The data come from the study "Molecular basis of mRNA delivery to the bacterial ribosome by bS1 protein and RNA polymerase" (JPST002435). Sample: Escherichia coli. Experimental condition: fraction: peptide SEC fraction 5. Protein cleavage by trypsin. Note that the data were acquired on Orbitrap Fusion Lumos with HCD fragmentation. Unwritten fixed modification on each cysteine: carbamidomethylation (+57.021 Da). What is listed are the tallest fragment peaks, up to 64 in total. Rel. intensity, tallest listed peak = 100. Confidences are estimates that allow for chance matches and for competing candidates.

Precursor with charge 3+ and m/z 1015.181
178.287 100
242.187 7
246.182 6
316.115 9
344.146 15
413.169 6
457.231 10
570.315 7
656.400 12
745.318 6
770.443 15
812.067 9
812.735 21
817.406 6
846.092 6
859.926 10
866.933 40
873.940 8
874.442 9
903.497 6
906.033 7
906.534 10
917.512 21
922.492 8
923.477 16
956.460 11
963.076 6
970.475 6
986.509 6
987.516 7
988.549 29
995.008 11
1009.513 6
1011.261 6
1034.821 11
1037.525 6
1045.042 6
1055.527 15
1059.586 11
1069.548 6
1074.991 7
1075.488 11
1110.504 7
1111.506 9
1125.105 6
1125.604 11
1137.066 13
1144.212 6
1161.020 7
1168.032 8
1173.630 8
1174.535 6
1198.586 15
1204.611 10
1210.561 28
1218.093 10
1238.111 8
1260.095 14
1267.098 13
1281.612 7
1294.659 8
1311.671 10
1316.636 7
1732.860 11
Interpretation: DDLLLEEGAVE(+14.02)LPEGEFNAAFNPE(+14.02)AVVK
Estimated probability: 0.70
Alternatives: DDLLLE(+14.02)EGAVELPEGEFNAAFNPE(+14.02)AVVK - 0.10; DDLLLEE(+14.02)GAVELPEGEFNAAFNPE(+14.02)AVVK - 0.10
Protein: 3-mercaptopyruvate sulfurtransferase (sseA, P58388); Protein positions: 129-156; Species: Escherichia coli; Measured neutral mass: 3042.521 Da
Annotation, taking the likeliest candidate:
178.287 100 ?
242.187 7 ?
246.182 6 y2
316.115 9 internal EEG
344.146 15 b3
413.169 6 internal PEGE
457.231 10 b4
570.315 7 b5
656.400 12 y6
745.318 6 ?
770.443 15 y7
812.067 9 ?
812.735 21 ?
817.406 6 ?
846.092 6 ?
859.926 10 ?
866.933 40 y16²⁺
873.940 8 ?
874.442 9 ?
903.497 6 ?
906.033 7 ?
906.534 10 ?
917.512 21 y8
922.492 8 ?
923.477 16 y17²⁺
956.460 11 b9
963.076 6 ?
970.475 6 ?
986.509 6 ?
987.516 7 ?
988.549 29 y9
995.008 11 y18²⁺
1009.513 6 prec-NH3³⁺
1011.261 6 ?
1034.821 11 ?
1037.525 6 b10-H2O
1045.042 6 ?
1055.527 15 b10
1059.586 11 y10
1069.548 6 ?
1074.991 7 ?
1075.488 11 ?
1110.504 7 ?
1111.506 9 ?
1125.105 6 ?
1125.604 11 ?
1137.066 13 ?
1144.212 6 ?
1161.020 7 ?
1168.032 8 ?
1173.630 8 y11
1174.535 6 ?
1198.586 15 b11
1204.611 10 ?
1210.561 28 ?
1218.093 10 ?
1238.111 8 ?
1260.095 14 ?
1267.098 13 ?
1281.612 7 ?
1294.659 8 ?
1311.671 10 b12
1316.636 7 ?
1732.860 11 y16